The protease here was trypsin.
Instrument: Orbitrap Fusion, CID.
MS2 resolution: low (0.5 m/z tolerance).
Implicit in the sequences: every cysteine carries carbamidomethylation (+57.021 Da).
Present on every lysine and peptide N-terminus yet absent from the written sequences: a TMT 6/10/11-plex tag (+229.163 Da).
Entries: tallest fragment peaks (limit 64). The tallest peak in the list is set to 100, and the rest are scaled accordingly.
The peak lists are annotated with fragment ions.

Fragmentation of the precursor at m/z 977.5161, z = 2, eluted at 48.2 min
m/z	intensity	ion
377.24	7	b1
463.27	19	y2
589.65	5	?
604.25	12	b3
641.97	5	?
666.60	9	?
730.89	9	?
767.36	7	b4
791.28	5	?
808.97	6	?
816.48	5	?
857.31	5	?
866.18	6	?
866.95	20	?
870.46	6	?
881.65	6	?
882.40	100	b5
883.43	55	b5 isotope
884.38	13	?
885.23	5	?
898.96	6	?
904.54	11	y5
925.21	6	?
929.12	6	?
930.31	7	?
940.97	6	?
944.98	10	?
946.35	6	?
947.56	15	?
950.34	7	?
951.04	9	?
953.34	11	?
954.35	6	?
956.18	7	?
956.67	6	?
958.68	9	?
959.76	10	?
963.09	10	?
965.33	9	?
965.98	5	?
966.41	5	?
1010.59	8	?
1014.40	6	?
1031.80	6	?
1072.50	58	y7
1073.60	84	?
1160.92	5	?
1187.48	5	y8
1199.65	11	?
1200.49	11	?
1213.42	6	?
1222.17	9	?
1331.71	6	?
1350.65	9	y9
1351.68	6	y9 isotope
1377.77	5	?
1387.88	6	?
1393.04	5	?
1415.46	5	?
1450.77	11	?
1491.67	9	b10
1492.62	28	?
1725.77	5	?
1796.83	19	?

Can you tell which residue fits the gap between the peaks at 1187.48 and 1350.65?
Gap: 163.17 | Match: tyrosine (Y) | Residue mass: 163.06

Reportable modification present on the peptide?
None.

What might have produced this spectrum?
FQVYDPAYYDSK (confidence 0.99)